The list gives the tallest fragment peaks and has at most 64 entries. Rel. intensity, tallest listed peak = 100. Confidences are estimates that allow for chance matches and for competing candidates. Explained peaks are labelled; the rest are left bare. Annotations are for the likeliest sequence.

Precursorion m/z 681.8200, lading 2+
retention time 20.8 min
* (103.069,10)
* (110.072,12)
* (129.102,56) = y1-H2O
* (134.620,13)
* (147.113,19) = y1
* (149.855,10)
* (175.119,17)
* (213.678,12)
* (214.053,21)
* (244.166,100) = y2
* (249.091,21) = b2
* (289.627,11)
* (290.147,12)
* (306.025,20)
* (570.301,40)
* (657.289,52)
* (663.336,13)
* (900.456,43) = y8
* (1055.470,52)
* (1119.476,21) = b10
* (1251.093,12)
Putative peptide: TM(+15.99)VDPNSRSDPK
Assignment confidence: strong, 90%
Calculated mass: 1361.6245 Da
Matched intensity: 46%
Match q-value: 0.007
Protein match: Alpha-parvin (PARVA, Q9NVD7)
Residues the ladder does not order: T1-M2, V3-D4, P5-D10

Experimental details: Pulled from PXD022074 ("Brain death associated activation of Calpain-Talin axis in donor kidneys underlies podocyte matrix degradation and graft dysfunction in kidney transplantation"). In terms of species, the sample is from Homo sapiens. Recorded for this sample: run type: fraction series; material: kidney cortex biopsy, pooled; fraction: gel slice 14. Protein cleavage by trypsin. MS used: Q Exactive HF.